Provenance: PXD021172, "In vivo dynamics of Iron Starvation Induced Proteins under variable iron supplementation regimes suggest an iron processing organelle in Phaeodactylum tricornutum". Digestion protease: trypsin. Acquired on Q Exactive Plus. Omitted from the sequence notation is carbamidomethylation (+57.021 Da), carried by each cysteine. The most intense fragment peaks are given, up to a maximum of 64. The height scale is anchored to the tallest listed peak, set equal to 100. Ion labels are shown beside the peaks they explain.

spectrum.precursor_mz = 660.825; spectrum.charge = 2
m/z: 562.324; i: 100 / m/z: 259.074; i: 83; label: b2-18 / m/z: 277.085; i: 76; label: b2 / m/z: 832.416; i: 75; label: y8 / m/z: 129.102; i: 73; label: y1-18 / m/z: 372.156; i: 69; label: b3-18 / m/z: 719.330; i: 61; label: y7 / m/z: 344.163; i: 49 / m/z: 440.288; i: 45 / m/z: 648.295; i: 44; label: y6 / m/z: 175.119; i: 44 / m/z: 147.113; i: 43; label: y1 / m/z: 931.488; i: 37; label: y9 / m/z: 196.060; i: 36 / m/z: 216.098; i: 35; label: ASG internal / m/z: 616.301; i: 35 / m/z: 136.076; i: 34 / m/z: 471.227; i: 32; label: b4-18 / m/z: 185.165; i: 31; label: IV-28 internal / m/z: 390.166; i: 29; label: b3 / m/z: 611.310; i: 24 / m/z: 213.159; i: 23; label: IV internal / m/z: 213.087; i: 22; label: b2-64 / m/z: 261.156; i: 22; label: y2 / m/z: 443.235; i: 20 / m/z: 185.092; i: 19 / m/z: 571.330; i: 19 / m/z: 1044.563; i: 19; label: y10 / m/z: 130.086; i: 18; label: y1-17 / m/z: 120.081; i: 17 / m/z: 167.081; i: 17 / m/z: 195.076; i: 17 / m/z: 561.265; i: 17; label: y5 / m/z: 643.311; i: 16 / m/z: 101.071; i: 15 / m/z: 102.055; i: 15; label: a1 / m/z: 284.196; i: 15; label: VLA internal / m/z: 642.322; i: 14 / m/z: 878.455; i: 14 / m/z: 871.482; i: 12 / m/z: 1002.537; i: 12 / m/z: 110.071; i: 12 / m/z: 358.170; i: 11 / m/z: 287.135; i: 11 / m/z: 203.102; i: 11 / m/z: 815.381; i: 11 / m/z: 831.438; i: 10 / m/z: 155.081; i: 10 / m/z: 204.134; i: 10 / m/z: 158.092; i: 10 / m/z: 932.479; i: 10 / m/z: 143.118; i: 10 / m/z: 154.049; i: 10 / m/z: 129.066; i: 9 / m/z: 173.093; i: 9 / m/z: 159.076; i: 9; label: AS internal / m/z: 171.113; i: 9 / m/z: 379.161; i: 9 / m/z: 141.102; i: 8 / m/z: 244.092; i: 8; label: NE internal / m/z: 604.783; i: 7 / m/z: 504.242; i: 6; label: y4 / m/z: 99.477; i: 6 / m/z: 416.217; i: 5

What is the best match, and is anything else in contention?
EM(ox)IVLASGNENK (99%)

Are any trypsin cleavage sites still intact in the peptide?
It has none.

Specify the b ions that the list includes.
b2 and b3.